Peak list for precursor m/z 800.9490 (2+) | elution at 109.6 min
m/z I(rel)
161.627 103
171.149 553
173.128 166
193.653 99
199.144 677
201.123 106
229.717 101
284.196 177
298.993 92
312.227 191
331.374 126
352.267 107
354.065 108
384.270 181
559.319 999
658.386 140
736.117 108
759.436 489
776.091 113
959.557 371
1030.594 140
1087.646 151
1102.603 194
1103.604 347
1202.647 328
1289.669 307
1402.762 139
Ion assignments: [(171.149, "a2"), (173.128, "internal LS-CO"), (199.144, "b2"), (201.123, "internal LS"), (312.227, "b3"), (559.319, "y5"), (658.386, "y6"), (759.436, "y7"), (959.557, "y9"), (1030.594, "y10"), (1202.647, "y12"), (1289.669, "y13"), (1402.762, "y14")]
Sequence: VVLSN[Deamidated]GASITVPSSLR (95%)
PTMs: deamidation on N5; Formula: C69H121N19O24; Calculated monoisotopic mass: 1599.8832 Da; Precursor mass error: +0.2 ppm; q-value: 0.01

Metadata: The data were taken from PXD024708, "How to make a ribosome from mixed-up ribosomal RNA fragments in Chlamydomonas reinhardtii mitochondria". Sample species: Chlamydomonas reinhardtii. The proteins were cleaved with trypsin. MS used: Q Exactive.